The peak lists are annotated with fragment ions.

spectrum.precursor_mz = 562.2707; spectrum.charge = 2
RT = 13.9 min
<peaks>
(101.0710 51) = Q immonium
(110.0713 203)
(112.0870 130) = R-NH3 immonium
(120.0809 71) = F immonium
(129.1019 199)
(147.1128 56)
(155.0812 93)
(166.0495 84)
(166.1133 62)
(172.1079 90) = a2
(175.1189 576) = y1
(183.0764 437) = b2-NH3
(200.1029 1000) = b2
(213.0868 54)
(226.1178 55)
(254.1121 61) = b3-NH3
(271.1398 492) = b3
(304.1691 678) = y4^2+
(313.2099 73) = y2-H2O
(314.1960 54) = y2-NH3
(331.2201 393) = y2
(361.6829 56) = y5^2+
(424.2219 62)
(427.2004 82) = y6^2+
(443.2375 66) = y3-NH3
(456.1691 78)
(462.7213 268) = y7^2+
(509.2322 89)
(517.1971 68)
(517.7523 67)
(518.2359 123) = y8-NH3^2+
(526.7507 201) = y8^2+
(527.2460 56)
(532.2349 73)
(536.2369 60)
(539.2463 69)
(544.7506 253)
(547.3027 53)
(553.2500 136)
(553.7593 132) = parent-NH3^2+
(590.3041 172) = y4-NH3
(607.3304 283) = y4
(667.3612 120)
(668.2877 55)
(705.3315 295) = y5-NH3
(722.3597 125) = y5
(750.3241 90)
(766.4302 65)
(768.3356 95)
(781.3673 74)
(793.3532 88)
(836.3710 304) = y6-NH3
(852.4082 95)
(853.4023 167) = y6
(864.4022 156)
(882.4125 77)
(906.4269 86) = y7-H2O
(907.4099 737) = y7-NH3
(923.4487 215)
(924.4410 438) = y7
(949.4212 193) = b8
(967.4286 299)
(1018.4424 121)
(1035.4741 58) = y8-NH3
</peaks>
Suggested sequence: AQAMDFERR
Chance of being right: 99%
Lower-ranked matches: none in contention
Modifications: none
Source protein: Capsular exopolysaccharide family (Amuc_1413, B2UKW3)
Location: 234-242
Organism: Akkermansia muciniphila
Precursor neutral mass: 1122.527 Da
Likely also present: AQAALEDYNK [z=2] - 147.1128 = y1, 424.2219 = y3, 539.2463 = y4, 668.2877 = y5, 781.3673 = y6, 852.4082 = y7, 923.4487 = y8

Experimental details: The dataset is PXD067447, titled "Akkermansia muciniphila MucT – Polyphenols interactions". This sample is of Akkermansia muciniphila ATCC BAA-835 origin. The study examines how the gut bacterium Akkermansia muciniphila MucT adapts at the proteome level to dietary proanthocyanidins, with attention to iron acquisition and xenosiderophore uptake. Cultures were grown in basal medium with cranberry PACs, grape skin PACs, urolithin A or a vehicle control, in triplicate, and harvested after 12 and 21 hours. Experimental condition: strain: MucT (ATCC BAA-835); material: cells; medium: basal medium; treatment: vehicle control; time: 21 h. The protease here was trypsin. Instrument: Orbitrap Exploris 480 (fragmentation by HCD).